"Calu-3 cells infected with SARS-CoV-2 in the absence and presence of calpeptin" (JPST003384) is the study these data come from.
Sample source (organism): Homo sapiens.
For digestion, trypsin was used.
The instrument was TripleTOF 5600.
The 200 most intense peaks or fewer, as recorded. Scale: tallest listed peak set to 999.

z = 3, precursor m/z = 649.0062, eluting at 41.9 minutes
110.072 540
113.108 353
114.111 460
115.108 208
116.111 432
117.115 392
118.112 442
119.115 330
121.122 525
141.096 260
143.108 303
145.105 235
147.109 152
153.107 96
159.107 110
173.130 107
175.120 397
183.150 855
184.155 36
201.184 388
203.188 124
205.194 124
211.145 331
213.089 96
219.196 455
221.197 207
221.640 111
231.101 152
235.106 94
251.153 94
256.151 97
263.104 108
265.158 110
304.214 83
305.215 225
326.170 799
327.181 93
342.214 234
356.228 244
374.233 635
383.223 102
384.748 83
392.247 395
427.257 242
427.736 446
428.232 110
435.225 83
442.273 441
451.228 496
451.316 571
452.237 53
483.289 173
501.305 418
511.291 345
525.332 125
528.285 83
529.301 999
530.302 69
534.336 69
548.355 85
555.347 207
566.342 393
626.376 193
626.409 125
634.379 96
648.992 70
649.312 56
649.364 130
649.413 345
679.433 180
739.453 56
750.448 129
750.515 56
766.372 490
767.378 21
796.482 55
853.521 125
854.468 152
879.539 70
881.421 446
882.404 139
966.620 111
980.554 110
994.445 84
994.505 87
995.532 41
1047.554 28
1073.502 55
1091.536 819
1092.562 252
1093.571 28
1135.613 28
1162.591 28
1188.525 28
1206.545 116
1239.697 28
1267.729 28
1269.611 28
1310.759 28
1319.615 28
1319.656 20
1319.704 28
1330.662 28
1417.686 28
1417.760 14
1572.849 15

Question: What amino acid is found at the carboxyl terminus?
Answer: Arginine, written R.

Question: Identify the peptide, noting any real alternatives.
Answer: [iTRAQ8plex]-SHPLDPIDTVDFER
Probability correct: 0.99
Close rivals: none found

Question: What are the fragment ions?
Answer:
y1: 175.120
y3: 451.228
y6: 766.372
y9: 1091.536
y10: 1206.545
y11: 1319.656
b1: 392.247
b2: 529.301
b2++: 265.158
b4: 739.453
b5: 854.468
b5++: 427.736
b2-H2O: 511.291
b2-H2O++: 256.151
a2: 501.305
internal-PLD: 326.170
immonium H: 110.072
intact tag: 305.215
reporter ion: 113.108
reporter ion: 114.111
reporter ion: 115.108
reporter ion: 116.111
reporter ion: 117.115
reporter ion: 118.112
reporter ion: 119.115
reporter ion: 121.122
b2 M+1: 530.302
y6 M+1: 767.378

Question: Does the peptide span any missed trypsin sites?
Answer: Zero.